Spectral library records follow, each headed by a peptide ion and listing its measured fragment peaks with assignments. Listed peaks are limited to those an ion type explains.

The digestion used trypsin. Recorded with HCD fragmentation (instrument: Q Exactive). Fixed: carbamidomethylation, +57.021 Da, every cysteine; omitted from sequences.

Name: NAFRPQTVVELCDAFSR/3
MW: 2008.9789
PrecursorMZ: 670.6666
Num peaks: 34
158.092 26 a(2)
173.128 15 internal-TV-CO
175.118 30 y(1)
186.087 18 b(2)
201.123 29 internal-TV
215.138 14 internal-EL-CO
229.117 25 internal-VE
243.132 8 internal-EL
262.149 12 y(2)
378.160 12 y(6)++
399.202 13 b(7)-H2O++
408.211 21 b(7)++
448.738 22 b(8)-H2O++
457.743 30 b(8)++
480.255 37 y(4)
489.258 10 b(4)
507.278 10 b(9)++
571.800 11 b(10)++
595.281 48 y(5)
714.361 9 b(6)
755.310 100 y(6)
797.405 16 b(7)-H2O
815.412 38 b(7)
839.426 9 y(14)++
868.395 65 y(7)
886.485 12 a(8)
912.953 43 y(15)++
914.478 61 b(8)
948.477 10 y(16)++
979.429 13 y(8)-H2O
997.435 66 y(8)
1013.546 24 b(9)
1096.506 50 y(9)
1142.592 34 b(10)
Confidence: 99%